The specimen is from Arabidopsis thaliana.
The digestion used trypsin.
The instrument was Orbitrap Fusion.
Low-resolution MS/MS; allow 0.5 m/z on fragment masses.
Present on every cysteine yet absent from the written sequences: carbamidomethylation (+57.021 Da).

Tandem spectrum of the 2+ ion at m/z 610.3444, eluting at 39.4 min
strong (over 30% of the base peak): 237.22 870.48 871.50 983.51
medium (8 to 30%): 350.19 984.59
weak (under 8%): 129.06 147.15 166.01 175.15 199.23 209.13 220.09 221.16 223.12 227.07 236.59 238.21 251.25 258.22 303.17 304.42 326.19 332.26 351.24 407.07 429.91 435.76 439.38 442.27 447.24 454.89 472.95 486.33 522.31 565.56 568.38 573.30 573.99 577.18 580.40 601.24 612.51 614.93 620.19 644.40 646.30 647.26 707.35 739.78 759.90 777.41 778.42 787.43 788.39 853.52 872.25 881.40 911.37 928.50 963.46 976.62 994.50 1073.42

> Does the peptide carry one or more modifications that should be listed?
No modifications to list.

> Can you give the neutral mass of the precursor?
In daltons, 1218.674, from (m/z − 1.00728) × 2.

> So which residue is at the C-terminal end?
Residue: arginine (R).

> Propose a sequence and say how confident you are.
VHIPEVLEQR
Match confidence: 99%

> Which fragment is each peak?
y1: 175.15
a2: 209.13
b2-NH3: 220.09
b2: 237.22
y2: 303.17
b3-H2O: 332.26
b3: 350.19
b3 isotope: 351.24
y7++: 435.76
b4: 447.24
y5: 644.40
y7-NH3: 853.52
y7: 870.48
y7 isotope: 871.50
y8: 983.51
y8 isotope: 984.59

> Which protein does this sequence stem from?
Aspartate--tRNA ligase 2, cytoplasmic (IBI1, Q9M084), residues 489 to 498; it is shared, with other genes numbering 1.

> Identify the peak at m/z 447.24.
m/z 447.24 = b4; the first 4 residues (VHIP), charge 1+.

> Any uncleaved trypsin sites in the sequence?
Zero.